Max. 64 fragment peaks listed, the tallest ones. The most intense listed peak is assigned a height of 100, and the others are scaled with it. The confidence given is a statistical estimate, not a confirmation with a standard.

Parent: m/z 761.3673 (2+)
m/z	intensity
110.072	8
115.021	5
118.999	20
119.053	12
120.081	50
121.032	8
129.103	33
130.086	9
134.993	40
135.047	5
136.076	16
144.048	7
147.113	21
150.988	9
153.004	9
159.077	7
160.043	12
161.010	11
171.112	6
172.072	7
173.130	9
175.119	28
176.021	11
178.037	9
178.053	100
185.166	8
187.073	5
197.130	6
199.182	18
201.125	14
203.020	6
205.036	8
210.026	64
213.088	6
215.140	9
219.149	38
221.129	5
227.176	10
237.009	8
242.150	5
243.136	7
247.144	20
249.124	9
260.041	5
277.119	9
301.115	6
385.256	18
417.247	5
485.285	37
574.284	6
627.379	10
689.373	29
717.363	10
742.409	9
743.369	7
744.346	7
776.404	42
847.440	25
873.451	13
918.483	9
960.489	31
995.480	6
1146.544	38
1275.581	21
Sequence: VFEGESMDELPLR
Assignment confidence: high, 99%
Mods: none | Chemical formula: C66H104N16O23S | Calculated monoisotopic mass: 1520.7181 Da | Share of listed intensity explained: 27% | Bonds covered: 8 of 12 | From protein: tRNA:m(4)X modification enzyme TRM13 (TRM13, Q12383) | Measured neutral mass: 1520.720 Da | Order taken from the database: V1-F2, G4-E5, E9-L10, P11-L12
Peak identities: imm. F (120.081), y(1) (175.119), a(2) (219.149), b(2) (247.144), y(3) (385.256), y(5) (627.379), y(6) (742.409), y(7) (873.451), y(8) (960.489), y(10) (1146.544), y(11) (1275.581)

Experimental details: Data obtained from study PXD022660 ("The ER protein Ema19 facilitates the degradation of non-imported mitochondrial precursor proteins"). Organisms in this study: Chlamydomonas reinhardtii and Saccharomyces cerevisiae. Recorded for this sample: material: cell lysate; medium: full medium with 2% glucose; extract: GFP-Trap co-immunoprecipitation, on-bead tryptic digest. Digestion: trypsin. The mass spectrometer was Q Exactive HF. Fragments with a clear isotope pattern were recalculated as singly charged ions.